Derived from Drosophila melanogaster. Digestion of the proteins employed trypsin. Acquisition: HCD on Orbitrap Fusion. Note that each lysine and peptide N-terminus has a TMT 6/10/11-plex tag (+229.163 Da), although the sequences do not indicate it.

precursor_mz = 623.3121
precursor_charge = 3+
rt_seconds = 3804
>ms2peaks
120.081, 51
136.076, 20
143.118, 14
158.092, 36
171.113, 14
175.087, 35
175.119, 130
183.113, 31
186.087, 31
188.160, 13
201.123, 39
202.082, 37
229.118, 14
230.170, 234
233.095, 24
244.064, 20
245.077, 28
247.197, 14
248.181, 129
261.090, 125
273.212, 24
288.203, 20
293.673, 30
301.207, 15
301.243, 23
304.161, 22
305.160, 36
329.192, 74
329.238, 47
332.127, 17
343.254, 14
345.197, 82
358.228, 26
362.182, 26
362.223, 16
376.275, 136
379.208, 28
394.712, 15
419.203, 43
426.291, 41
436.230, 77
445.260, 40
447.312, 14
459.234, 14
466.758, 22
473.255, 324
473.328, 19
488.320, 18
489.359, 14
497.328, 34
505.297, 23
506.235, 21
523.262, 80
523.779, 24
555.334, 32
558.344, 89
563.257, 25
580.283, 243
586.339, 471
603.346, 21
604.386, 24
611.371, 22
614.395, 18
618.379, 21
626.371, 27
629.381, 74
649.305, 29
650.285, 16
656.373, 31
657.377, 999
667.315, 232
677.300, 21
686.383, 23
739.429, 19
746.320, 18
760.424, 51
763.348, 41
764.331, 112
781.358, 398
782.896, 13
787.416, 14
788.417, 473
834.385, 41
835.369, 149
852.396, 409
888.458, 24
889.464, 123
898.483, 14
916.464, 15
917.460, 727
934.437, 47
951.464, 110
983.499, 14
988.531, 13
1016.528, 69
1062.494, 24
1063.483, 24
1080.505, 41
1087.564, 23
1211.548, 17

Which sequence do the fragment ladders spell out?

With a charge of 3+, the precursor at m/z 623.3121 amounts to 1866.914 Da as a neutral molecule.

With water plus a proton (19.018) as the starting point, the y ladder from the C-terminus reads:
y1 175.119: +156.101 = R
y3 379.208: +204.089 = perhaps F + G (order unknown)
y4 436.230: +57.022 = G
y5 523.262: +87.032 = S
y6 580.283: +57.021 = G
y7 667.315: +87.032 = S
y8 781.358: +114.043 = N
y9 852.396: +71.038 = A
y10 951.464: +99.068 = V
y11 1080.505: +129.041 = E
y12 1211.548: +131.043 = M
The whole peptide (MH+) lies 656.37 above the last y ion, matching an unassigned stretch

The b ions, taken from the N-terminus, build up from a proton (1.007):
b1 345.197: +344.190 = D with the terminal +229.16
b2 473.255: +128.058 = Q
b3 586.339: +113.084 = L/I
b4 657.377: +71.038 = A
b5 788.417: +131.040 = M
b6 917.460: +129.043 = E
b7 1016.528: +99.068 = V
b8 1087.564: +71.036 = A

That gives DQLAMEVANSGSG[204.089]R; these steps do not settle the rest. Mass does not tell L from I, so L stands for either.

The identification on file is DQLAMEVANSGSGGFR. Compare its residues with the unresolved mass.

- GF: calculated 204.090, observed 204.089
Whole peptide: calculated 1866.910 Da, measured 1866.914.

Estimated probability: 0.99
Peak assignments: 175.119 y1, 379.208 y3, 436.230 y4, 523.262 y5, 580.283 y6, 667.315 y7, 781.358 y8, 852.396 y9, 951.464 y10, 1080.505 y11, 1211.548 y12, 345.197 b1, 473.255 b2, 586.339 b3, 657.377 b4, 788.417 b5, 917.460 b6, 1016.528 b7, 1087.564 b8, 158.092 y1-NH3, 305.160 y2-NH3, 362.182 y3-NH3, 419.203 y4-NH3, 506.235 y5-NH3, 563.257 y6-NH3, 649.305 y7-H2O, 650.285 y7-NH3, 763.348 y8-H2O, 764.331 y8-NH3, 834.385 y9-H2O, 835.369 y9-NH3, 934.437 y10-NH3, 1062.494 y11-H2O, 1063.483 y11-NH3, 445.260 a2, 558.344 a3, 629.381 a4, 760.424 a5, 889.464 a6, 988.531 a7, 143.118 int. VA-CO, 171.113 int. VA, 186.087 int. AN, 201.123 int. EV-CO, 202.082 int. NS, 229.118 int. EV, 233.095 int. ME-CO, 261.090 int. ME, 332.127 int. AME, 120.081 imm F, 230.170 intact tag